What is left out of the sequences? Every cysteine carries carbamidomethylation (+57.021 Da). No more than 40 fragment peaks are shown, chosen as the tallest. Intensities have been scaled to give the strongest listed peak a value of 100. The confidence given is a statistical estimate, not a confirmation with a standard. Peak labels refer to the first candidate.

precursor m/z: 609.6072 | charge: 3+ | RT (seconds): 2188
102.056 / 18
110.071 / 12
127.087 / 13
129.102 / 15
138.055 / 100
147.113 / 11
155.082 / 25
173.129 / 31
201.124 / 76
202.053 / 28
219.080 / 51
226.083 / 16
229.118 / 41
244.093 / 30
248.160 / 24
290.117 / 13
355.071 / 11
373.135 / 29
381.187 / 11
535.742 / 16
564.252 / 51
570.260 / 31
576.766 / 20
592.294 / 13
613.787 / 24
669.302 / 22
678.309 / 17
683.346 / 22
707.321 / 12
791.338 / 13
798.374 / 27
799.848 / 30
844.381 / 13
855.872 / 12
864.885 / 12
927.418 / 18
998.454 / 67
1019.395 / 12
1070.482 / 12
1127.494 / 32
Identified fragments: [(147.11, "y(1) +K"), (248.16, "y(2) +T"), (592.29, "y(5) +SQE"), (707.32, "y(6) +D"), (844.38, "y(7) +H"), (1070.48, "y(9) +PE"), (535.74, "y(9)^2"), (1127.49, "y(10) +G"), (564.25, "y(10)^2"), (613.79, "y(11)^2 +V"), (678.31, "y(12)^2 +E"), (799.85, "y(14)^2 +NE"), (229.12, "b(2) +VQ[+0.9840]"), (129.10, "y(1)-H2O"), (669.30, "y(12)-H2O^2"), (791.34, "y(14)-NH3^2"), (201.12, "a(2)"), (127.09, "internal-GP-CO"), (155.08, "internal-GP"), (244.09, "internal-Q[+0.9840]N"), (373.14, "internal-Q[+0.9840]NE"), (102.06, "E immonium"), (110.07, "H immonium")]
Possible sequences:
#1 VQ[+0.9840]NEEVGPEHDSQETK	99%
Modifications: deamidation on Q2 | Molecular formula: C74H115N21O33 | Theoretical neutral mass: 1825.7966 Da | Backbone bonds with an ion: 10 of 15 | Observed mass: 1825.800 Da | Residues the ladder does not order: V1-Q2, N3-E4, P8-E9, S12-E14

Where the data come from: The sample comes from Homo sapiens. Digestion protease: trypsin. Precursors were fragmented using HCD.